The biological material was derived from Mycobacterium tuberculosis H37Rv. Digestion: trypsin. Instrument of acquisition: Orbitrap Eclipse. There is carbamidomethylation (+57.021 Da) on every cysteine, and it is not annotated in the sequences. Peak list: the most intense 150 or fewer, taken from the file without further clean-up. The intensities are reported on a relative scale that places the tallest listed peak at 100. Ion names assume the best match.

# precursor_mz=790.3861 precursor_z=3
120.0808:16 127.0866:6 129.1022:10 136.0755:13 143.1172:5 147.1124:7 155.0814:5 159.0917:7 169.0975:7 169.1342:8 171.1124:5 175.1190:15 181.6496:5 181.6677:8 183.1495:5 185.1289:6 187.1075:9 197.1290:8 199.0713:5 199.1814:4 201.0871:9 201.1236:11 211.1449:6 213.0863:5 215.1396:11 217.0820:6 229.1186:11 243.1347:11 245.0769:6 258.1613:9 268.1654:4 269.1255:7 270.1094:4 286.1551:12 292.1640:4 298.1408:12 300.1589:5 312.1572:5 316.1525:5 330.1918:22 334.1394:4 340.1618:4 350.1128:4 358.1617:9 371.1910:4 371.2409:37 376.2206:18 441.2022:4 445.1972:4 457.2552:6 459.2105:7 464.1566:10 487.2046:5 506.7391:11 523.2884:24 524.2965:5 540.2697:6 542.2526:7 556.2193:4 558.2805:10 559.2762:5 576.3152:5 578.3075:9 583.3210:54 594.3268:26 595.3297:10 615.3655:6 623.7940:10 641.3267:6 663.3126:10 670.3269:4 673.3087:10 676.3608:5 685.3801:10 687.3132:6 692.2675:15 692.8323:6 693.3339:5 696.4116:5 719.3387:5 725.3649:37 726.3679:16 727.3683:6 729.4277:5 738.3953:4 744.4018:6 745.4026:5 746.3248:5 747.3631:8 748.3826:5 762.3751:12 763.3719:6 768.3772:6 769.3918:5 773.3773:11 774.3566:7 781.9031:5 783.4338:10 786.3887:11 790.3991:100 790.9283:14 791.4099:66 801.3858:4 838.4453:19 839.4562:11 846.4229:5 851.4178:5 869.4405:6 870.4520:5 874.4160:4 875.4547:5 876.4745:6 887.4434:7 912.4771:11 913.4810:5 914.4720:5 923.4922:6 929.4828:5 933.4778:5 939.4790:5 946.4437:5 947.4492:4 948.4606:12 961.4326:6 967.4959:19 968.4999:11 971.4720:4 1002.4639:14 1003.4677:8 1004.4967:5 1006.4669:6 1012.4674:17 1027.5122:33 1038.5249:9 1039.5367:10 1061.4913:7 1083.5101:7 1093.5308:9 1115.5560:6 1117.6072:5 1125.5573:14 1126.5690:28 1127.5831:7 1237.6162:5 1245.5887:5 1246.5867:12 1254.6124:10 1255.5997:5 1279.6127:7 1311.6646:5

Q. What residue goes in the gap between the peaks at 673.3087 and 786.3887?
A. Peak-to-peak difference 113.0800; matches leucine or isoleucine (L/I), residue mass 113.0841.

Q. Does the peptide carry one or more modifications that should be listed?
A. No, none to report.

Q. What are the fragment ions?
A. imm. F 120.0808 | y1-H2O 129.1022 | y1 147.1124 | b2-H2O 169.0975 | b2 187.1075 | b3-H2O 298.1408 | b3 316.1525 | int(LED) 358.1617 | y3 376.2206 | int(DLTD) 445.1972 | int(SELE) 459.2105 | int(ELED) 487.2046 | y4 523.2884 | y4 isotope 524.2965 | b5-H2O 540.2697 | b5 558.2805 | y5-H2O 576.3152 | y5 594.3268 | y5 isotope 595.3297 | b6 673.3087 | y6 725.3649 | y6 isotope 726.3679 | y6 2nd isotope 727.3683 | b7-H2O 768.3772 | b7 786.3887 | y7 838.4453 | y7 isotope 839.4562 | b8-H2O 869.4405 | b8 887.4434 | y8 967.4959 | y8 isotope 968.4999 | b9 1002.4639 | b9 isotope 1003.4677 | y18^2 1027.5122 | y9 1038.5249 | y9 isotope 1039.5367 | y19-NH3^2 1083.5101 | b10 1115.5560 | y10 1125.5573 | y11 1254.6124

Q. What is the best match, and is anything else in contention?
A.
1) VSELEDLTDLESAELMAFTQK - confident, 99%

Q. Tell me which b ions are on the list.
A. b2, b3, b5, b6, b7, b8, b9 and b10.

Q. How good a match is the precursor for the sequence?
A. Theoretical m/z 790.3858; mass error +0.4 ppm.